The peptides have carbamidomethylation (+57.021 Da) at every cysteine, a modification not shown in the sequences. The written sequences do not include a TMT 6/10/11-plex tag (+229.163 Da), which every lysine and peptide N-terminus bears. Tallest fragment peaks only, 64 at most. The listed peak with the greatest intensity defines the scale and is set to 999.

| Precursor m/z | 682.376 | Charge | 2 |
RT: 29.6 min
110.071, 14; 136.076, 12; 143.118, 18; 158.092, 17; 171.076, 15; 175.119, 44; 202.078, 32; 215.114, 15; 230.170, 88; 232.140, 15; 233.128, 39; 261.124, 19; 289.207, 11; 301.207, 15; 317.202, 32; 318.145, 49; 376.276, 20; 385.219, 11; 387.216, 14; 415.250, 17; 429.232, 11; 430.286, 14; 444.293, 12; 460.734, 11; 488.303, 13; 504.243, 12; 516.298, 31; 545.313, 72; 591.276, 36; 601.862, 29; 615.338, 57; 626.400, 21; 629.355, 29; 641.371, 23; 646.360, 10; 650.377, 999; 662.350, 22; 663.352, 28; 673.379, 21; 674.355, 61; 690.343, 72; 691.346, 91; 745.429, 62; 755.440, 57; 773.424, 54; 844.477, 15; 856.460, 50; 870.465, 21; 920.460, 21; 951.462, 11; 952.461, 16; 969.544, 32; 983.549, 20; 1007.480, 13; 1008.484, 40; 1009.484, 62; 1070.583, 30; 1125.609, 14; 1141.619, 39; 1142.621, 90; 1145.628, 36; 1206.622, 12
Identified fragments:
y1: 175.12
y2: 232.14
y4: 444.29
b1: 317.20
b2: 430.29
b3: 545.31
b4: 674.36
b5: 773.42
b6: 920.46
y1-NH3: 158.09
y2-NH3: 215.11
y6-CH4SO: 626.40
y7-CH4SO: 755.44
y8-CH4SO: 870.47
y9-CH4SO: 983.55
b6-CH4SO: 856.46
b7-CH4SO: 969.54
a1: 289.21
a4: 646.36
a5: 745.43
parent-CH4SO++: 650.38
cleaved tag: 230.17
Putative IDs: {"SIDEVM[Oxidation]LVGR": 0.90}
Calculated mass: 1362.7380 Da; Cleavages seen: 8 of 9; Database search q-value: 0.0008; Measured neutral mass: 1362.737 Da

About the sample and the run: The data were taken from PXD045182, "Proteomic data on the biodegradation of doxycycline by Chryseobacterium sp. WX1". The sample derives from Chryseobacterium sp. P567. Recorded for this sample: strain: WX1; material: cells; time: 24 h; medium: doxycycline degradation medium. The proteins had been digested by trypsin. Note that the data were acquired on Orbitrap Exploris 480 with HCD fragmentation.